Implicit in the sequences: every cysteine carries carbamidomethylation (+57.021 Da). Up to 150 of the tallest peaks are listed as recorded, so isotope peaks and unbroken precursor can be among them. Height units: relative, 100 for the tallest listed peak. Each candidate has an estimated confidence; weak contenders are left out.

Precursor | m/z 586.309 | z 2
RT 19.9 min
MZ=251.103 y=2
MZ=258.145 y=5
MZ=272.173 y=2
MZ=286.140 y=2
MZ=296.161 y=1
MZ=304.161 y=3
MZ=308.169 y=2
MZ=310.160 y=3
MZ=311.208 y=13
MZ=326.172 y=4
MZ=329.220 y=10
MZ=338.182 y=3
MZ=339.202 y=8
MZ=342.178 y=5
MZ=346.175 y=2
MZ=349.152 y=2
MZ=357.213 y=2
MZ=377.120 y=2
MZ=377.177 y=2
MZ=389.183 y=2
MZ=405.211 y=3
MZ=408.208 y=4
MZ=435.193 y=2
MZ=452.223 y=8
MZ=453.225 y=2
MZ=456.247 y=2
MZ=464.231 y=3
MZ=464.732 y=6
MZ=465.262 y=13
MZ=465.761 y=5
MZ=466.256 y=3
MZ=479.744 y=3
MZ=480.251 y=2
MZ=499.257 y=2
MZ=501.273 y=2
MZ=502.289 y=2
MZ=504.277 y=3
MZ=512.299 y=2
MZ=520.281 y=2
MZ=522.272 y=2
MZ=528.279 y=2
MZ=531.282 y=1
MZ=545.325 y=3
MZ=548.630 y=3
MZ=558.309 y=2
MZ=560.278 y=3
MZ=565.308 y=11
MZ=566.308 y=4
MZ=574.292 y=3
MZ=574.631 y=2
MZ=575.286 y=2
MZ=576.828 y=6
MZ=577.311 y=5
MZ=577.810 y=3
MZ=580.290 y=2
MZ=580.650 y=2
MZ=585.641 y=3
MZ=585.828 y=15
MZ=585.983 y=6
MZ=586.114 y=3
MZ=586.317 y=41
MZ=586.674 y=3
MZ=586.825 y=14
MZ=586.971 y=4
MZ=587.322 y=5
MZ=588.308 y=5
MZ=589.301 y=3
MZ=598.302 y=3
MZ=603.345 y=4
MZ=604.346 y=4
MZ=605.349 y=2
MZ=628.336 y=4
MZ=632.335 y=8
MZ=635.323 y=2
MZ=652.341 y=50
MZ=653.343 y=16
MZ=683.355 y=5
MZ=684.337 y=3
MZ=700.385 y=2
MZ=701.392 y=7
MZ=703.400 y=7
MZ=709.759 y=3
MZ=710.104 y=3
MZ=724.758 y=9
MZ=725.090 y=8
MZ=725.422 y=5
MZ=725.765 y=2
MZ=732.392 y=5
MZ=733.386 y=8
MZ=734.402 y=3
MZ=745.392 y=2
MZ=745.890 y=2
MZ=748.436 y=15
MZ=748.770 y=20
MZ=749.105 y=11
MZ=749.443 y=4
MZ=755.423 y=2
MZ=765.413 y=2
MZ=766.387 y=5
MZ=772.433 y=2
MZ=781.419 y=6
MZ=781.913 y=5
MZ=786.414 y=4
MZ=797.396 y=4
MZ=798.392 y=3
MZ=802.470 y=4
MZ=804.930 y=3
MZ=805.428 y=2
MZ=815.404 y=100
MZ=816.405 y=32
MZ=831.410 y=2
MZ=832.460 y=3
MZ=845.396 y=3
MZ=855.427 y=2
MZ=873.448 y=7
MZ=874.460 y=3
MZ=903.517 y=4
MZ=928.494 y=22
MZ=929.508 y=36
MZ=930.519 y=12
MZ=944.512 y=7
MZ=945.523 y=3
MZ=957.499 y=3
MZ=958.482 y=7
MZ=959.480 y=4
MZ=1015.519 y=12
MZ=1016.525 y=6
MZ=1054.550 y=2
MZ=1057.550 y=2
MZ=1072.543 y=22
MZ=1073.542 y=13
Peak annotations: 815.404 y6+, 652.341 y5+, 816.405 y6+ 13C, 1072.543 y9+, 928.494 y7+, 653.343 y5+ 13C, 1073.542 y9+ 13C, 1015.519 y8+, 565.308 y4+, 329.220 a4+, 339.202 b4-H2O+, 452.223 y3+, 1016.525 y8+ 13C, 258.145 int. GSI, 797.396 y6-H2O+, 566.308 y4+ 13C, 408.208 y6++, 798.392 y6-H2O+ 13C, 338.182 y2+, 589.301 b6-H2O+, 357.213 b4+, 499.257 y8-H2O++, 453.225 y3+ 13C, 251.103 int. YS, 435.193 y3-NH3+, 520.281 b5+
Potential peptides:
* VGSIYSINYR: 0.99
Modifications: none | Calculated monoisotopic mass: 1170.6033 Da | Backbone bonds with an ion: 8 of 9 | Measured neutral mass: 1170.603 Da | Order not fixed by the main ion series: Y9-R10
Probably mixed in: GLVTVGTPISTK (2+), giving 545.325 y5+, 703.400 y7+, 725.422 b8+, 802.470 y8+, 903.517 y9+

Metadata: Protein cleavage by trypsin. Acquired on Orbitrap Exploris 480 with HCD.